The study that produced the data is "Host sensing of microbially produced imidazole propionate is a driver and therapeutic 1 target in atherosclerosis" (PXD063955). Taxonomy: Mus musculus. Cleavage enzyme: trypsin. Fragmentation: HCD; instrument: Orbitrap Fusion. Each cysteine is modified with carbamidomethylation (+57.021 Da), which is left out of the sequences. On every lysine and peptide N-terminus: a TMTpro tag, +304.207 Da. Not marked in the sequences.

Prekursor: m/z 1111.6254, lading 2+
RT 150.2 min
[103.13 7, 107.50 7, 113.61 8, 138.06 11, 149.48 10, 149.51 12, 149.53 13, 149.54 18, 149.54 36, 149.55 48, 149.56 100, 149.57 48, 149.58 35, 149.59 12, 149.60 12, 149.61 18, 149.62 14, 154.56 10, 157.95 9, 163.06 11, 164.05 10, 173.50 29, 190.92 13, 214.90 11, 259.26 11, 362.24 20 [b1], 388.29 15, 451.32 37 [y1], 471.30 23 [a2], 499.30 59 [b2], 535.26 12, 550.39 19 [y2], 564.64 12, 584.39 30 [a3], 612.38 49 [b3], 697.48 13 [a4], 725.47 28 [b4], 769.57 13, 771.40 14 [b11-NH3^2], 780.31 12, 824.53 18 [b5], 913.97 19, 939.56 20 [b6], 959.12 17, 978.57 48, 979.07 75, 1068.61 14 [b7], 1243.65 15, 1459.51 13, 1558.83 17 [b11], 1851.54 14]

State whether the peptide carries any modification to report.
No modification to report.

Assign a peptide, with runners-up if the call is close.
GHILVDEFQNTNVK
Match confidence: near certain

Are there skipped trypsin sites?
No missed sites.

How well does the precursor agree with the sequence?
The expected m/z is 1111.6249, making the error +0.5 ppm.

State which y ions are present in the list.
y1 and y2.

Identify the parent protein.
Glutathione reductase, mitochondrial (Gsr, P47791), residues 333 to 346.